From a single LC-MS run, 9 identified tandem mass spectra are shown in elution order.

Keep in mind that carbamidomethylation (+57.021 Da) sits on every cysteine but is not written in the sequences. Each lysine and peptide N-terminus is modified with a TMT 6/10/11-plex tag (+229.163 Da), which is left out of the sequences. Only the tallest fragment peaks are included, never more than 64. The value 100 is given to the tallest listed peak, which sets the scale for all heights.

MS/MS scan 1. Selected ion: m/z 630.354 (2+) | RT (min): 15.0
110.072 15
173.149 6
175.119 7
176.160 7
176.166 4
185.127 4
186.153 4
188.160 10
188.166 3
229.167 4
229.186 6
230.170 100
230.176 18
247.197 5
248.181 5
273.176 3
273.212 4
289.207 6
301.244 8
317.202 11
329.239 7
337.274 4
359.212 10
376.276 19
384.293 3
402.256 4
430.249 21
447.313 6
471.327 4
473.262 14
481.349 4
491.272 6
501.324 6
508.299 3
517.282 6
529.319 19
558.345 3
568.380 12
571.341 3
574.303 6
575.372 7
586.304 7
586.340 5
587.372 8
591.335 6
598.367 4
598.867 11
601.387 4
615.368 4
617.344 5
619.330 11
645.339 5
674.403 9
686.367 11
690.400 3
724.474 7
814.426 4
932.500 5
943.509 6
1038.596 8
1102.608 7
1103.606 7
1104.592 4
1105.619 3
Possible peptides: {"SPGDSPGGK": "fairly confident, 90%"}
Modifications: only the fixed ones | Explained intensity: 31% | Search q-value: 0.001 | Species: Homo sapiens | Precursor neutral mass: 1258.693 Da
Fragment annotation: whole tag 230.170, a1 289.207, b1 317.202, y1 376.276, b4 586.304, y4 587.372, y5 674.403, y8 943.509

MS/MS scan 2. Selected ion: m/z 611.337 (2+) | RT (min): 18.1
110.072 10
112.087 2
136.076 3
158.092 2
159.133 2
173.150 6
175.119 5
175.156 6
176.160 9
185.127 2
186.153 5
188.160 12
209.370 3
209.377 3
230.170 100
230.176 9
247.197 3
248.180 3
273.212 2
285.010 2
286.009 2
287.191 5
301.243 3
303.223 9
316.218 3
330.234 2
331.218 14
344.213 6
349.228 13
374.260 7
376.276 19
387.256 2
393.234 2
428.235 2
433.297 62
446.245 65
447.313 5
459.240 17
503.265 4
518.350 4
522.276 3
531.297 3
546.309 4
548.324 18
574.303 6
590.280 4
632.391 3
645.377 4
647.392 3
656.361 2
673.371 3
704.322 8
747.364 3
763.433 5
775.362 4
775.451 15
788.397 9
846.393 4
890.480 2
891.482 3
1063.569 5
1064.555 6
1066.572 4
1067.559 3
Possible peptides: {"NDMNAAK": "fairly confident, 90%"}
Modifications: only the fixed ones | Explained intensity: 33% | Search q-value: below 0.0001 | Species: Homo sapiens | Precursor neutral mass: 1220.659 Da
Fragment annotation: whole tag 230.170, a1 316.218, b1 344.213, y1 376.276, y2 447.313, b2 459.240, y3 518.350, b3 590.280, y4 632.391, b4 704.322, a5 747.364, y5 763.433, b5 775.362, b6 846.393

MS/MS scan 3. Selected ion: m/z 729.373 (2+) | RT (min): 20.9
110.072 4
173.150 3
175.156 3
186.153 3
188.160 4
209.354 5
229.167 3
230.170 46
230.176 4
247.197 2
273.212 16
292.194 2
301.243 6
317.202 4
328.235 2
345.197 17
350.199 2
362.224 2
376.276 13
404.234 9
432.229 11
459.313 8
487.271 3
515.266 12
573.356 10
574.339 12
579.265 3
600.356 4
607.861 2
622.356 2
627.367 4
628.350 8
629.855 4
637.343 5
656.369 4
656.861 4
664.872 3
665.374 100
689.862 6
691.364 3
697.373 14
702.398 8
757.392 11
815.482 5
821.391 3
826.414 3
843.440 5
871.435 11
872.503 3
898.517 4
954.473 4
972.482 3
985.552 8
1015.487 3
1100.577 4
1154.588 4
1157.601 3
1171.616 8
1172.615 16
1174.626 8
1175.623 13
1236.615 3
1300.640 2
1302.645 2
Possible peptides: {"DSM(ox)IENM(ox)K": "fairly confident, 90%"}
Modifications: oxidation on M3 and oxidation on M7 | Explained intensity: 38% | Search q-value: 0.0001 | Species: Homo sapiens | Precursor neutral mass: 1456.731 Da
Fragment annotation: whole tag 230.170, a1 317.202, b1 345.197, y1 376.276, a2 404.234, b2 432.229, y2-CH4SO 459.313, b3-CH4SO 515.266, y3-CH4SO 573.356, b3 579.265, b4-CH4SO 628.350, prec-CH4SO^2 697.373, y4-CH4SO 702.398, b5-CH4SO 757.392, y5-CH4SO 815.482, b5 821.391, b6-CH4SO 871.435

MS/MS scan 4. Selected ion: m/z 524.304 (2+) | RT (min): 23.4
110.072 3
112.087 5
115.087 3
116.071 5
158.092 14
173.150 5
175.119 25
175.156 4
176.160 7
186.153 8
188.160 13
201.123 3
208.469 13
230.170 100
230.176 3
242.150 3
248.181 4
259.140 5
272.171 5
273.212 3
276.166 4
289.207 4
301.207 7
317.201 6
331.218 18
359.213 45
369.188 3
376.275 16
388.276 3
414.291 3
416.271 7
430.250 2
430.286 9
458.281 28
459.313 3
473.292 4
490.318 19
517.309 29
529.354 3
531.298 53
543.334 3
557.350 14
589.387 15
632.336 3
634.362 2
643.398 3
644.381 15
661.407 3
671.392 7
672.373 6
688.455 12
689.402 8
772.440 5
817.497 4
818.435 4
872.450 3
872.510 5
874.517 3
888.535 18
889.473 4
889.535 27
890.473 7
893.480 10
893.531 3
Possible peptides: {"SVDLQTR": "confident, 98%"}
Modifications: only the fixed ones | Explained intensity: 41% | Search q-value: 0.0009 | Species: Homo sapiens | Precursor neutral mass: 1046.593 Da
Fragment annotation: immonium R-NH3 112.087, y1-NH3 158.092, y1 175.119, whole tag 230.170, y2-NH3 259.140, y2 276.166, a1 289.207, b1 317.201, a2 388.276, b2 416.271, y4 517.309, b3 531.298, y5 632.336, b4 644.381, b5 772.440

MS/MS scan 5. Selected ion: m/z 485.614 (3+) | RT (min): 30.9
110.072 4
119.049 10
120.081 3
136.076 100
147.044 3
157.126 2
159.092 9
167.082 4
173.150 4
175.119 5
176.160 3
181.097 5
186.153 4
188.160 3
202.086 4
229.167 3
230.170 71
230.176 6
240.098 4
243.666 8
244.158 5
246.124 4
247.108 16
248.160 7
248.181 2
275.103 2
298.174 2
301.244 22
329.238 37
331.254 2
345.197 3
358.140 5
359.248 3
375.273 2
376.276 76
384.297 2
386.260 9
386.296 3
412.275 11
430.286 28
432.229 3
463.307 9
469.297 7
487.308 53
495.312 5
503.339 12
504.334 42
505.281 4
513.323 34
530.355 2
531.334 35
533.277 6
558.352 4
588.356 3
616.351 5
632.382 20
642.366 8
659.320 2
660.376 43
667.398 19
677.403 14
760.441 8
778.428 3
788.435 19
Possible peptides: {"VTTEQYQK": "confident, 99%"}
Modifications: only the fixed ones | Explained intensity: 76% | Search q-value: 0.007 | Species: Homo sapiens | Precursor neutral mass: 1453.820 Da
Fragment annotation: immonium Y 136.076, whole tag 230.170, y2-NH3^2 244.158, a1 301.244, b1 329.238, y1-NH3 359.248, y1 376.276, b2-H2O 412.275, b2 430.286, y2-NH3 487.308, a3 503.339, y2 504.334, b3-H2O 513.323, b3 531.334, a4 632.382, b4-H2O 642.366, b4 660.376, y3 667.398, a5 760.441, y4-NH3 778.428, b5 788.435

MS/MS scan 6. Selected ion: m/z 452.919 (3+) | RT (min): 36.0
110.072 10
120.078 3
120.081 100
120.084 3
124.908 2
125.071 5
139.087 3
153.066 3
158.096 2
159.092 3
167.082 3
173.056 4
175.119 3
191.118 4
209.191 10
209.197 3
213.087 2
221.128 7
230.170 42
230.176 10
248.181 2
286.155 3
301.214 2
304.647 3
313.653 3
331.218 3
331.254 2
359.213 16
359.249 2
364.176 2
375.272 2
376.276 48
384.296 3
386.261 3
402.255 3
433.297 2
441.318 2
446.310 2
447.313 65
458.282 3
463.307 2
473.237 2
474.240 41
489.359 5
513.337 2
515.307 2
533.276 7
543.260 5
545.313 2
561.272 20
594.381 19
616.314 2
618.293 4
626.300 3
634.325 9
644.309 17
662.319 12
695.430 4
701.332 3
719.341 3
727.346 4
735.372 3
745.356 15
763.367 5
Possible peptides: {"EDSTTFAK": "confident, 99%"}
Modifications: only the fixed ones | Explained intensity: 74% | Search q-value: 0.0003 | Species: Homo sapiens | Precursor neutral mass: 1355.735 Da
Fragment annotation: immonium F 120.081, whole tag 230.170, a1 331.218, b1 359.213, y1-NH3 359.249, y1 376.276, y2 447.313, b2 474.240, a3 533.276, b3-H2O 543.260, b3 561.272, y3 594.381, a4 634.325, b4-H2O 644.309, b4 662.319, y4 695.430, a5 735.372, b5-H2O 745.356, b5 763.367

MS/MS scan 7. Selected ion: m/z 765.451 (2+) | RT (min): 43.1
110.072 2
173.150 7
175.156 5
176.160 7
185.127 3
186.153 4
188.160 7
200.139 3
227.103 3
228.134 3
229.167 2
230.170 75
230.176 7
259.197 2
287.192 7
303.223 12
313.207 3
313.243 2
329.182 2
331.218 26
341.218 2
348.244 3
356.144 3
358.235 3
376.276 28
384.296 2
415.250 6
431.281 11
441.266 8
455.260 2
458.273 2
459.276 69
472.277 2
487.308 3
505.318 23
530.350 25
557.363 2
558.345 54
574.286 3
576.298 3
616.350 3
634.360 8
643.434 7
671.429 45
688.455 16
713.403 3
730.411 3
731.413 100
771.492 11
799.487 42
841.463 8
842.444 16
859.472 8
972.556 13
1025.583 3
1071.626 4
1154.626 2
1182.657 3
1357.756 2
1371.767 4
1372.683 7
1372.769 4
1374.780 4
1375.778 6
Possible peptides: {"TQVLQPEEK": "confident, 99%"}
Modifications: only the fixed ones | Explained intensity: 82% | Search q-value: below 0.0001 | Species: Homo sapiens | Precursor neutral mass: 1528.887 Da
Fragment annotation: internal QV-CO 200.139, internal PE 227.103, internal QV 228.134, whole tag 230.170, a1 303.223, b1 331.218, internal QVL 341.218, internal PEE 356.144, y1 376.276, a2 431.281, b2-H2O 441.266, b2 459.276, y2-H2O 487.308, y2 505.318, a3 530.350, b3 558.345, y3-H2O 616.350, y3 634.360, a4 643.434, b4 671.429, y4-H2O 713.403, y4 731.413, a5 771.492, b5 799.487, y5-H2O 841.463, y5-NH3 842.444, y5 859.472, y6 972.556, b7 1025.583, y7 1071.626, b8 1154.626, y8-NH3 1182.657

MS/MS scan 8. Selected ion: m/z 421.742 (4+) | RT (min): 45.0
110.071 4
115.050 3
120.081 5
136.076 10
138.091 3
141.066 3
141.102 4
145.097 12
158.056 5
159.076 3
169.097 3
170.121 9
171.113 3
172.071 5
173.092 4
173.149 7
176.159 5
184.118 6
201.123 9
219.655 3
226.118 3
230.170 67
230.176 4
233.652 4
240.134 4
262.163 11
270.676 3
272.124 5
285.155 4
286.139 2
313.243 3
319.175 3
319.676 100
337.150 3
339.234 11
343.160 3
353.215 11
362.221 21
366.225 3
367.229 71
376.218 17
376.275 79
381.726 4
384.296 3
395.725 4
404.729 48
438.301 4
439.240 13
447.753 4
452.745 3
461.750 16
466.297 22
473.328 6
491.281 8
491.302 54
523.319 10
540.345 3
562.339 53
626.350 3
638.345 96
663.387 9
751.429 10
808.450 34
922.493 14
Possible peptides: {"HVGDLGNVTADK": "confident, 99%"}
Modifications: only the fixed ones | Explained intensity: 83% | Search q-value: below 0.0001 | Species: Homo sapiens | Precursor neutral mass: 1682.939 Da
Fragment annotation: immonium H 110.071, internal TA-CO 145.097, internal LG 171.113, internal GN 172.071, internal TA 173.092, b1^2 184.118, internal VT 201.123, whole tag 230.170, b2^2 233.652, b3^2 262.163, internal VGD 272.124, internal LGN 285.155, internal GDL 286.139, b4^2 319.676, a1 339.234, internal GDLG 343.160, b1 367.229, b5^2 376.218, y1 376.275, b6-H2O^2 395.725, b6^2 404.729, a2 438.301, b7-H2O^2 452.745, b7^2 461.750, b2 466.297, y2 491.302, b3 523.319, y3 562.339, b4 638.345, y4 663.387, b5 751.429, b6 808.450, b7 922.493

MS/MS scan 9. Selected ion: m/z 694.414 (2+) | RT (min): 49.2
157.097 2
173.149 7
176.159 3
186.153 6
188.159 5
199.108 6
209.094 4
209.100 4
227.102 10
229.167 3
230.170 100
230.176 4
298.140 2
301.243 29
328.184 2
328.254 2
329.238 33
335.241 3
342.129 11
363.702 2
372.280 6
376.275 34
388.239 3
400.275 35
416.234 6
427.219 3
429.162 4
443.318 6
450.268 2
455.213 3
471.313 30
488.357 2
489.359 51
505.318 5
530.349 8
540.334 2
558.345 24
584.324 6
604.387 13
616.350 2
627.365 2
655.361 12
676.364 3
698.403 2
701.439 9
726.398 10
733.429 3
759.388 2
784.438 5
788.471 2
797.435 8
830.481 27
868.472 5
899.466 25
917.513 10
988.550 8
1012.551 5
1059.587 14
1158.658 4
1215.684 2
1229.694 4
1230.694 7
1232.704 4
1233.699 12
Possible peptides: {"VAASPEDIK": "confident, 99%"}
Modifications: only the fixed ones | Explained intensity: 76% | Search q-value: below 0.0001 | Species: Homo sapiens | Precursor neutral mass: 1386.813 Da
Fragment annotation: internal PE-CO 199.108, internal PE-H2O 209.094, internal PE 227.102, whole tag 230.170, a1 301.243, b1 329.238, internal PED 342.129, a2 372.280, y1 376.275, b2 400.275, internal SPED 429.162, a3 443.318, internal PEDI 455.213, b3 471.313, y2 489.359, a4 530.349, b4-H2O 540.334, b4 558.345, y3 604.387, y4 733.429, b6 784.438, y5 830.481, b7 899.466, y6 917.513, y7 988.550, b8 1012.551, y8 1059.587

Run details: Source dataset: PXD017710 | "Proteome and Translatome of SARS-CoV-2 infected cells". organism=Homo sapiens. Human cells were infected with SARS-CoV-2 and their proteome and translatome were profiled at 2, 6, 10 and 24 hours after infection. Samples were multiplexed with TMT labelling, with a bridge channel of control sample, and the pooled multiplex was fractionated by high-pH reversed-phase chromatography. Proteins were digested with trypsin. Instrument: Q Exactive HF (fragmentation by HCD).